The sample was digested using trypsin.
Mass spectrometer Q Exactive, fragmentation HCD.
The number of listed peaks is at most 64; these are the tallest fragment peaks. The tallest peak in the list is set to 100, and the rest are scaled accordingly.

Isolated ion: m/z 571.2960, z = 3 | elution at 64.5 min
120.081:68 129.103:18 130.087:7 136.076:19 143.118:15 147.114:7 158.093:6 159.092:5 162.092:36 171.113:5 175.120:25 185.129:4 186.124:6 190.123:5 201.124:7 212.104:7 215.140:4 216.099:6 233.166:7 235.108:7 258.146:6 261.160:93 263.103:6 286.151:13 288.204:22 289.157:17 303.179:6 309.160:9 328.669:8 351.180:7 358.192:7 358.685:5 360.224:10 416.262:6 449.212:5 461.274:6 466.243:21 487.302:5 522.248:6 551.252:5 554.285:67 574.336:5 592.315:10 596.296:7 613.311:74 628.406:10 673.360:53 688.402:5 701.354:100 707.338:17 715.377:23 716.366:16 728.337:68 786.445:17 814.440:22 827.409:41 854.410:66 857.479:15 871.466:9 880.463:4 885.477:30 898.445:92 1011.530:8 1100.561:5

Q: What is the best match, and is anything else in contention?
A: RWPNFIAVDFYQR
How sure: 0.99

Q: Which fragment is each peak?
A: b5 = 701.354 | internal-FI = 261.160 | y7 = 898.445 | y4 = 613.311 | imm F = 120.081 | y5 = 728.337 | b4 = 554.285 | a5 = 673.360 | y6 = 827.409 | b7 = 885.477 | y1 = 175.120 | b6 = 814.440 | y3 = 466.243 | imm Y = 136.076 | a6 = 786.445 | a7 = 857.479 | internal-AV-CO = 143.118 | y2-NH3 = 286.151 | y8 = 1011.530 | internal-DF-CO = 235.108 | b5^2+ = 351.180 | internal-PN = 212.104 | internal-FI-CO = 233.166 | y2 = 303.179 | y1-NH3 = 158.093 | internal-DF = 263.103 | internal-AV = 171.113 | y3-NH3 = 449.212 | imm W = 159.092 | internal-IA = 185.129

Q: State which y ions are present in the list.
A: y1, y2, y3, y4, y5, y6, y7 and y8.

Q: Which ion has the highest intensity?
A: Ion: b5. m/z: 701.354. Corresponds to the first 5 residues (RWPNF), charge 1+.

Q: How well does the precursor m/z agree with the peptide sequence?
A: The calculated value is m/z 571.2950, and the resulting error is +1.8 ppm.